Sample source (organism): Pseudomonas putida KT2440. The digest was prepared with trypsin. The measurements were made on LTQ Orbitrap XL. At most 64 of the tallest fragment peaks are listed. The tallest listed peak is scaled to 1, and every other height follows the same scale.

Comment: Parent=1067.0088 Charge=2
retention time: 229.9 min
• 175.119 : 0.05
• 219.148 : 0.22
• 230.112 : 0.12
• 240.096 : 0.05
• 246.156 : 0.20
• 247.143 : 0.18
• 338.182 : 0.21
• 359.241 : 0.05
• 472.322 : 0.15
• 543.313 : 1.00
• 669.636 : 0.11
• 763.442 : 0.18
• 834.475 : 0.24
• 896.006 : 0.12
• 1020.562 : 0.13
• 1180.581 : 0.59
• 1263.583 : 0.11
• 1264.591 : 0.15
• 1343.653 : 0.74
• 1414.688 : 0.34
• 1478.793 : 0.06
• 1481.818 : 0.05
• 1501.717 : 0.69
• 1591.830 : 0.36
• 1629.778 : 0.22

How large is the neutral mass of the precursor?
2132.003 Da [(m/z − 1.00728) × 2].

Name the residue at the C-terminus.
Arginine (R).

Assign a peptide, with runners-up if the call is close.
FVEQQSAYC[+57.0215]WAYQLIAR
Probability: 90%

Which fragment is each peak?
175.119 (y1) | 246.156 (y2) | 359.241 (y3) | 472.322 (y4) | 763.442 (y6) | 834.475 (y7) | 1020.562 (y8) | 1180.581 (y9) | 1343.653 (y10) | 1414.688 (y11) | 1501.717 (y12) | 1629.778 (y13) | 247.143 (b2) | 219.148 (a2)